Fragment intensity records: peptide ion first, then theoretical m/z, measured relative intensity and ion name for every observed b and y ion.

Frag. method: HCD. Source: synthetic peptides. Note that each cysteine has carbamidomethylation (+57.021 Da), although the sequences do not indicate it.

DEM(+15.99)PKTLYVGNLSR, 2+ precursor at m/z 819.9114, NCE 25
peak 175.119 I=8 y1
peak 245.077 I=12 b2
peak 262.151 I=3 y2
peak 375.235 I=2 y3
peak 392.112 I=27 b3
peak 489.165 I=2 b4
peak 489.278 I=2 y4
peak 546.299 I=22 y5
peak 575.833 I=7 y10^2+
peak 617.260 I=2 b5
peak 624.359 I=87 y11^2+
peak 645.368 I=17 y6
peak 697.877 I=55 y12^2+
peak 718.308 I=8 b6
peak 762.398 I=100 y13^2+
peak 808.431 I=39 y7
peak 831.392 I=8 b7
peak 921.515 I=23 y8
peak 1022.563 I=39 y9
peak 1093.523 I=3 b9
peak 1150.658 I=6 y10
peak 1247.711 I=38 y11

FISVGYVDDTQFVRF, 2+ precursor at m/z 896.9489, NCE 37
peak 166.086 I=16 y1
peak 261.160 I=81 b2
peak 322.187 I=25 y2
peak 348.192 I=38 b3
peak 421.256 I=11 y3
peak 568.324 I=19 y4
peak 696.383 I=18 y5
peak 797.430 I=100 y6
peak 912.457 I=63 y7
peak 1027.484 I=74 y8
peak 1126.553 I=72 y9
peak 1289.616 I=30 y10
peak 1346.638 I=100 y11
peak 1445.706 I=17 y12
peak 1532.738 I=42 y13

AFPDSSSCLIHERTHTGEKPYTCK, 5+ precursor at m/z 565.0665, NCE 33
peak 147.113 I=47 y1
peak 219.113 I=40 b2
peak 307.143 I=45 y2
peak 334.657 I=39 y5^2+
peak 408.191 I=27 y3
peak 536.260 I=28 y13^3+
peak 542.261 I=18 y9^2+
peak 571.254 I=25 y4
peak 581.946 I=100 y14^3+
peak 619.641 I=24 y15^3+
peak 657.335 I=39 y16^3+
peak 668.307 I=67 y5
peak 710.679 I=30 y17^3+
peak 739.690 I=53 y18^3+
peak 768.700 I=61 y19^3+
peak 797.711 I=51 y20^3+
peak 801.372 I=31 b14^2+
peak 836.053 I=64 y21^3+
peak 872.415 I=46 y14^2+
peak 920.426 I=16 b16^2+
peak 982.466 I=22 y8

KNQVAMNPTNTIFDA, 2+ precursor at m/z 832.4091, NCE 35
peak 205.082 I=48 y2
peak 243.145 I=16 b2
peak 352.150 I=38 y3
peak 371.204 I=13 b3
peak 470.272 I=44 b4
peak 541.309 I=34 b5
peak 600.296 I=33 b11^2+
peak 672.350 I=61 b6
peak 786.393 I=100 b7
peak 878.425 I=11 y8
peak 883.445 I=10 b8
peak 984.493 I=29 b9
peak 1098.536 I=19 b10
peak 1199.584 I=23 b11

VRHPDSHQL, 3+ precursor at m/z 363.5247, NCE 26
peak 132.102 I=16 y1
peak 197.121 I=45 b3^2+
peak 256.177 I=82 b2
peak 260.160 I=8 y2
peak 303.161 I=12 b5^2+
peak 348.669 I=77 y6^2+
peak 393.236 I=100 b3
peak 415.207 I=47 b7^2+
peak 479.236 I=21 b8^2+
peak 484.251 I=15 y4
peak 599.278 I=29 y5
peak 605.315 I=40 b5
peak 692.347 I=46 b6
peak 696.331 I=14 y6
peak 829.406 I=14 b7

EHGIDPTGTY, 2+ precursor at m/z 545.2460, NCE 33
peak 182.081 I=100 y1
peak 267.109 I=36 b2
peak 276.624 I=1 b5^2+
peak 283.129 I=33 y2
peak 324.130 I=21 b3
peak 325.151 I=2 b6^2+
peak 340.150 I=4 y3
peak 375.674 I=3 b7^2+
peak 404.185 I=3 b8^2+
peak 437.214 I=14 b4
peak 441.198 I=1 y4
peak 454.709 I=5 b9^2+
peak 538.251 I=7 y5
peak 552.241 I=61 b5
peak 649.294 I=5 b6
peak 653.278 I=2 y6
peak 750.342 I=14 b7
peak 807.363 I=33 b8
peak 908.411 I=15 b9

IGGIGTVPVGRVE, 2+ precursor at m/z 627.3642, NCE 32
peak 148.060 I=1 y1
peak 171.113 I=6 b2
peak 228.134 I=24 b3
peak 247.129 I=1 y2
peak 328.690 I=4 y6^2+
peak 341.218 I=4 b4
peak 378.224 I=1 y7^2+
peak 398.240 I=1 b5
peak 403.230 I=1 y3
peak 460.251 I=6 y4
peak 499.287 I=1 b6
peak 504.303 I=1 b11^2+
peak 542.311 I=1 y11^2+
peak 553.838 I=1 b12^2+
peak 559.320 I=2 y5
peak 598.356 I=1 b7
peak 656.373 I=100 y6
peak 755.441 I=13 y7
peak 856.489 I=9 y8
peak 913.510 I=37 y9
peak 1007.600 I=1 b11
peak 1026.594 I=1 y10
peak 1083.616 I=2 y11
peak 1140.637 I=6 y12

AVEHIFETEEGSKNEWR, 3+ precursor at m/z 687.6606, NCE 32
peak 171.113 I=23 b2
peak 175.119 I=14 y1
peak 300.155 I=2 b3
peak 361.198 I=54 y2
peak 366.693 I=5 y5^2+
peak 410.209 I=9 y6^2+
peak 413.708 I=1 b7^2+
peak 437.214 I=48 b4
peak 438.720 I=28 y7^2+
peak 490.241 I=8 y3
peak 503.241 I=23 y8^2+
peak 550.298 I=30 b5
peak 567.762 I=6 y9^2+
peak 604.284 I=37 y4
peak 618.286 I=23 y10^2+
peak 682.807 I=20 y11^2+
peak 697.367 I=13 b6
peak 732.379 I=17 y5
peak 756.342 I=100 y12^2+
peak 812.884 I=57 y13^2+
peak 819.411 I=14 y6
peak 826.409 I=17 b7
peak 850.892 I=3 b15^2+
peak 876.432 I=48 y7
peak 881.413 I=28 y14^2+
peak 927.457 I=10 b8
peak 945.935 I=22 y15^2+
peak 1005.475 I=31 y8
peak 1056.500 I=7 b9
peak 1134.517 I=11 y9
peak 1185.542 I=5 b10
peak 1235.565 I=15 y10
peak 1242.564 I=2 b11
peak 1364.608 I=5 y11
peak 1511.676 I=8 y12

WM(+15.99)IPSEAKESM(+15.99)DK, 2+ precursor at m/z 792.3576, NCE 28
peak 147.113 I=3 y1
peak 262.140 I=4 y2
peak 334.122 I=100 b2
peak 409.175 I=1 y3
peak 447.206 I=39 b3
peak 496.207 I=9 y4
peak 569.258 I=16 y10^2+
peak 625.250 I=3 y5
peak 625.800 I=17 y11^2+
peak 699.318 I=6 y12^2+
peak 719.305 I=1 b12^2+
peak 753.345 I=4 y6
peak 824.382 I=6 y7
peak 1040.456 I=5 y9
peak 1088.508 I=1 b9
peak 1137.509 I=86 y10
peak 1250.593 I=21 y11

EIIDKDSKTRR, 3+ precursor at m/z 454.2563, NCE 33
peak 175.119 I=29 y1
peak 243.134 I=5 b2
peak 324.201 I=63 y5^2+
peak 381.714 I=13 y6^2+
peak 445.762 I=82 y7^2+
peak 503.275 I=93 y8^2+
peak 559.817 I=100 y9^2+
peak 593.825 I=6 b10^2+
peak 647.395 I=10 y5

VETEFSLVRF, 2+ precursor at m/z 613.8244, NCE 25
peak 166.086 I=3 y1
peak 229.118 I=100 b2
peak 322.187 I=24 y2
peak 330.166 I=19 b3
peak 384.724 I=2 y6^2+
peak 421.256 I=17 y3
peak 449.245 I=1 y7^2+
peak 459.209 I=12 b4
peak 499.769 I=19 y8^2+
peak 531.285 I=13 b9^2+
peak 534.340 I=15 y4
peak 564.290 I=3 y9^2+
peak 606.277 I=6 b5
peak 621.372 I=49 y5
peak 693.309 I=1 b6
peak 768.440 I=61 y6
peak 806.393 I=2 b7
peak 897.483 I=25 y7
peak 905.461 I=1 b8
peak 998.531 I=100 y8
peak 1061.563 I=1 b9
peak 1127.573 I=10 y9